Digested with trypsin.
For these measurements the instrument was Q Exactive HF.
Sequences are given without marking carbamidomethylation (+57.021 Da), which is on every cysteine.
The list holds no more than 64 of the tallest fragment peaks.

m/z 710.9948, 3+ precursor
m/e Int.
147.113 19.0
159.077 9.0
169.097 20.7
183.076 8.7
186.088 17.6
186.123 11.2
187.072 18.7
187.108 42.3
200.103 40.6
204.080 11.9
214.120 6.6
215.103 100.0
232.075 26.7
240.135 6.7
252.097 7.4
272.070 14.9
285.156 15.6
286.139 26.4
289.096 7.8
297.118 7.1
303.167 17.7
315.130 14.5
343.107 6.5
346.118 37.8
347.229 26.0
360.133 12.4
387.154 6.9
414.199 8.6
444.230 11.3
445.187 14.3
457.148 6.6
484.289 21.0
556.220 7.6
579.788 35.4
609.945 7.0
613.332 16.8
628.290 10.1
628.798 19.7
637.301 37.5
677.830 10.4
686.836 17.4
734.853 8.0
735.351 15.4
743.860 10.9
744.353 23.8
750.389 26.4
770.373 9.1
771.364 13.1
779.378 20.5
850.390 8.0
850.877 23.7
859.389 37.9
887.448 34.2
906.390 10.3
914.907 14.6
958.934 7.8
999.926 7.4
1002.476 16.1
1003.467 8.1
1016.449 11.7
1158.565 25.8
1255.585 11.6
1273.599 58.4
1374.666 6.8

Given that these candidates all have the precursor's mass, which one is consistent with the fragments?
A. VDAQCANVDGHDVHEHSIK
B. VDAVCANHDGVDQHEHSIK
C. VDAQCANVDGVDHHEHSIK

VDAQCANVDGVDHHEHSIK, labeled C. Series b and y, matched ions: 18 for A, 9 for B and 21 for C.

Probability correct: 0.99
Fragment assignments:
- 215.103: b2
- 1273.599: y11
- 187.108: a2
- 200.103: int(AQ)
- 859.389: y15^2+
- 346.118: int(CAN)
- 637.301: y11^2+
- 579.788: y10^2+
- 887.448: y7
- 232.075: int(CA)
- 750.389: y6
- 286.139: b3
- 347.229: y3
- 1158.565: y10
- 850.877: y15-NH3^2+
- 484.289: y4
- 779.378: y14^2+
- 147.113: y1
- 187.072: int(DA)
- 186.088: int(AN)
- 686.836: y12^2+
- 613.332: y5
- 1002.476: y8
- 285.156: int(ANV)
- 735.351: y13-NH3^2+
- 914.907: y16-NH3^2+
- 315.130: int(DAQ)
- 445.187: int(CANV)
- 360.133: int(AQC)
- 204.080: int(CA-CO)
- 1016.449: y18^2+
- 1255.585: y11-H2O
- 444.230: y7^2+
- 186.123: int(NV-CO)
- 743.860: y13^2+
- 677.830: y12-H2O^2+
- 628.290: y11-H2O^2+
- 770.373: y14-H2O^2+
- 159.077: int(DA-CO)
- 414.199: b4
- 850.390: y15-H2O^2+
- 734.853: y13-H2O^2+
- 958.934: y17^2+
- 289.096: int(QC)
- 556.220: b5-H2O
- 387.154: int(DGVD)
- 214.120: int(NV)